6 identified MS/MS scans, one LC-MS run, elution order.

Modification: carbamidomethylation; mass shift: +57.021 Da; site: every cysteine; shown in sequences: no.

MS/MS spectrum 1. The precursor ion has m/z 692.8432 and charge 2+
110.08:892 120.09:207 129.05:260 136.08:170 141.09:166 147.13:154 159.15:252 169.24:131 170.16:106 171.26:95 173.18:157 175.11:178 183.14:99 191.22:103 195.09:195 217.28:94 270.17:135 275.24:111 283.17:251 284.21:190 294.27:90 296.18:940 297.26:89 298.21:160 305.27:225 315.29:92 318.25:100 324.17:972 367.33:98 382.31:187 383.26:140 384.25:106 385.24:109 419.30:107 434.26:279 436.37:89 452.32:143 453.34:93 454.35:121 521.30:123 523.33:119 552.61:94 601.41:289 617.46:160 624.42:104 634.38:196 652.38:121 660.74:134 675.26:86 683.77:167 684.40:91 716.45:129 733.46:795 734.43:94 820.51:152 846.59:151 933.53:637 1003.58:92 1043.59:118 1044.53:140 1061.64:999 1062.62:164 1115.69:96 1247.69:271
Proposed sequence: HWQSLPLSTCR
Confidence: 0.99
Mods: only the fixed ones
Ions assigned: 1061.64 [y9+], 324.17 [b2+], 296.18 [a2+], 733.46 [y6+], 933.53 [y8+], 434.26 [b3-H2O+], 1247.69 [y10+], 159.15 [imm. W], 634.38 [b5-H2O+], 175.11 [y1+], 683.77 [prec-H2O++], 1062.62 [y9+ 13C], 846.59 [y7+], 452.32 [b3+], 1044.53 [y9-NH3+], 521.30 [b4-H2O+], 652.38 [b5+], 523.33 [y4+], 1043.59 [y9-H2O+], 624.42 [y10++ or a5+], 367.33 [y6++], 734.43 [y6+ 13C], 436.37 [y3+]

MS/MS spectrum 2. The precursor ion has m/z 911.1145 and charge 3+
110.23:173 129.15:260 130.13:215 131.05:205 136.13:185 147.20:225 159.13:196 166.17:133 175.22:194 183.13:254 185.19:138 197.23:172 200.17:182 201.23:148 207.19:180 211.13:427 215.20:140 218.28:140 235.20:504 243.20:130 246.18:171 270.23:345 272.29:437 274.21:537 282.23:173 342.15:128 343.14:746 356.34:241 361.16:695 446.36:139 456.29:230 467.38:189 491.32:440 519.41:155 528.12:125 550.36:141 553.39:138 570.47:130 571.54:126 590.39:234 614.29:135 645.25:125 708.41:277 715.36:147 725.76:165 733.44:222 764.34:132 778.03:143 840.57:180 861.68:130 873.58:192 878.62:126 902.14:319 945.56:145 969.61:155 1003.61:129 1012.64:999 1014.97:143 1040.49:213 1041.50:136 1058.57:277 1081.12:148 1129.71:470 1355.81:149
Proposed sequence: ICSIPHPSYHEEQLAEHIVSWAK
Confidence: 0.99
Mods: only the fixed ones
Ions assigned: 1012.64 [y17++], 343.14 [b3-H2O+], 361.16 [b3+], 274.21 [b2+], 1129.71 [y19++], 491.32 [y4+], 708.41 [b6+], 129.15 [y1-H2O+], 590.39 [y5+], 456.29 [b4-H2O+], 147.20 [y1+], 1040.49 [y9+], 159.13 [imm. W], 136.13 [imm. Y], 200.17 [y2-H2O+], 840.57 [y7+], 110.23 [imm. H], 246.18 [a2+ or y4++], 725.76 [b12++], 969.61 [y8+], 1081.12 [y18++], 1014.97 [b17++], 218.28 [y2+], 553.39 [b5-H2O+], 1041.50 [y9+ 13C], 614.29 [y15+++], 1003.61 [y17-H2O++]

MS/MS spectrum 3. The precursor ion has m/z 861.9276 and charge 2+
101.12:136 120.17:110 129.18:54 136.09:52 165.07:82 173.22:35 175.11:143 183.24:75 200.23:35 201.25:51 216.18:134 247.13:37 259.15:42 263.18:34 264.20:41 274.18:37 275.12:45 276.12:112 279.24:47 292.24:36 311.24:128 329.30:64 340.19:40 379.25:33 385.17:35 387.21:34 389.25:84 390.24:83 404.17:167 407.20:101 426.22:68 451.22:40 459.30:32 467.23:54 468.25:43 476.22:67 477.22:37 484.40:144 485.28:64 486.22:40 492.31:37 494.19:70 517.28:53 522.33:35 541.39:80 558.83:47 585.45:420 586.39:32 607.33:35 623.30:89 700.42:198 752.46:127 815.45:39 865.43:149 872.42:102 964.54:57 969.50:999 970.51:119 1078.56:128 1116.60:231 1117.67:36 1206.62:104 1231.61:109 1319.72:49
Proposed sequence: M(ox)QQLQNVIETAFER
Confidence: 0.99
Mods: oxidation on M1
Ions assigned: 404.17 [b3+], 865.43 [y7+], 175.11 [y1+], 1078.56 [y9+], 752.46 [y6+], 276.12 [b2+], 120.17 [imm. F], 1206.62 [y10+], 623.30 [y5+], 964.54 [y8+], 517.28 [b4+], 1319.72 [y11+], 259.15 [b2-NH3+], 451.22 [y3+], 522.33 [y4+], 387.21 [b3-NH3+]

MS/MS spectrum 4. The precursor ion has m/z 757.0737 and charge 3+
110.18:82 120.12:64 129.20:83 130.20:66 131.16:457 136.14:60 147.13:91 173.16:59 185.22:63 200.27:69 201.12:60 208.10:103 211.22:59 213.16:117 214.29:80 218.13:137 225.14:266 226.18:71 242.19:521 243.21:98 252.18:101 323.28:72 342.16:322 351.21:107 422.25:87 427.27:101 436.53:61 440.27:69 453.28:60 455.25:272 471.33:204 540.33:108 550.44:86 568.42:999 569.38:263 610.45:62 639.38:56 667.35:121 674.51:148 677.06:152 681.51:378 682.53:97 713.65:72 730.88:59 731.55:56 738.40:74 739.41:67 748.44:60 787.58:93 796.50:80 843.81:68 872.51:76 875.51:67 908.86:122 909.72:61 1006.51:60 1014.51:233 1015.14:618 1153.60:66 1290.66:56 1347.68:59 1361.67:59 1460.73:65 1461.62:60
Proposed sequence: IQPDEILVAHDELDLPPGVAK
Confidence: 0.99
Mods: none
Ions assigned: 568.42 [y6+], 242.19 [b2+], 681.51 [y7+], 225.14 [b2-NH3+], 569.38 [y6+ 13C], 1014.51 [y19++], 471.33 [y5+], 677.06 [y19+++], 218.13 [y2+], 908.86 [y17++], 682.53 [y7+ 13C], 787.58 [y15++], 147.13 [y1+], 129.20 [y1-H2O+], 110.18 [imm. H], 796.50 [y8+], 200.27 [y2-H2O+], 1153.60 [y11+], 1460.73 [y14+], 453.28 [y5-H2O+], 1461.62 [y14+ 13C], 730.88 [y14++], 1361.67 [y13+], 1290.66 [y12+]

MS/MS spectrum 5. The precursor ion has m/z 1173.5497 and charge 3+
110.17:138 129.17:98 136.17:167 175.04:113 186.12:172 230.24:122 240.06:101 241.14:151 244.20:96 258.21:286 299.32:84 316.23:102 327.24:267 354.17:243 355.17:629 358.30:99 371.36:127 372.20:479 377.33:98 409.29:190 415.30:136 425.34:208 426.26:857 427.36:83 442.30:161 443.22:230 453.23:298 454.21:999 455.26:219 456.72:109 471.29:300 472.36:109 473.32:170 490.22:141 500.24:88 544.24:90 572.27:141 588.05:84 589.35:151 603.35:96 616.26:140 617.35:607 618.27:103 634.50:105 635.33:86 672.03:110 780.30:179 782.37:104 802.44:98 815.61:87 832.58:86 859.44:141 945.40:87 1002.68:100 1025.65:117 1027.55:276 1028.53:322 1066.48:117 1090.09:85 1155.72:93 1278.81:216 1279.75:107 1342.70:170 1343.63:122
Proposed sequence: QENVYYYITTLNENYHMPAM(ox)PAGAEEGIRK
Confidence: 0.90
Mods: oxidation on M20
Ions assigned: 454.21 [b4-NH3+], 355.17 [b3-NH3+], 617.35 [b5-NH3+], 372.20 [b3+], 471.29 [b4+], 453.23 [b4-H2O+], 258.21 [b2+], 1027.55 [y10+], 354.17 [b3-H2O+], 443.22 [a4+], 455.26 [b4-NH3+ 13C], 473.32 [y4+], 1342.70 [y13+], 136.17 [imm. Y], 241.14 [b2-NH3+], 859.44 [y8+], 616.26 [b5-H2O+], 110.17 [imm. H], 1343.63 [y13+ 13C], 230.24 [a2+], 1066.48 [y19++], 672.03 [y13++], 472.36 [b4+ 13C], 618.27 [b5-NH3+ 13C], 240.06 [b2-H2O+], 129.17 [y1-H2O+], 802.44 [y7+], 588.05 [y11++ or b9++]

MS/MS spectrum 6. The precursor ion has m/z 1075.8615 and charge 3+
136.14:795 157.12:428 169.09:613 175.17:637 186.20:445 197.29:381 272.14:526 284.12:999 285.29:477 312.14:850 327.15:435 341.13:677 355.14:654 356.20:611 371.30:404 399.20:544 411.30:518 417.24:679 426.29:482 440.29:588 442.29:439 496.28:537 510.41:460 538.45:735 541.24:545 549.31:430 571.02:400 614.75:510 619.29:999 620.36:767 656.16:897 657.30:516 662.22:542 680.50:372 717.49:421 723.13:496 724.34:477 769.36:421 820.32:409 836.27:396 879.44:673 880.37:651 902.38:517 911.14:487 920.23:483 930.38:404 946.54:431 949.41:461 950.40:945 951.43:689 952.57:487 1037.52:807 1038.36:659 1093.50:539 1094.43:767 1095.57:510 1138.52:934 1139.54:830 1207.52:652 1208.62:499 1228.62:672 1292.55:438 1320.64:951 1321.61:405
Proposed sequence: RYQCDLISGLLPADAADDLTSAFISDLER
Confidence: 0.90
Mods: only the fixed ones
Ions assigned: 619.29 [y5+], 950.40 [y8+], 1138.52 [y10+], 1139.54 [y10+ 13C], 1037.52 [y9+], 136.14 [imm. Y], 951.43 [y8+ 13C], 417.24 [y3+], 879.44 [y7+], 1038.36 [y9+ 13C], 175.17 [y1+], 1093.50 [b9+], 949.41 [b7+], 157.12 [y1-H2O+], 930.38 [b17++], 836.27 [b6+]

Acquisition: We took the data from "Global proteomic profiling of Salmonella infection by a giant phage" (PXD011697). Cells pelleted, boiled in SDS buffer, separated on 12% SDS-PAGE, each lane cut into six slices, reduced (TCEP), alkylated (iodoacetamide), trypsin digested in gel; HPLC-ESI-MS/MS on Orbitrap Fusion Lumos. Sample details: organism: Salmonella enterica serovar Typhimurium; material: cells; medium: M9CA medium with glucose. The digesting enzyme was trypsin. Acquired on Orbitrap Fusion Lumos. Expect fragment mass errors of up to 0.5 m/z.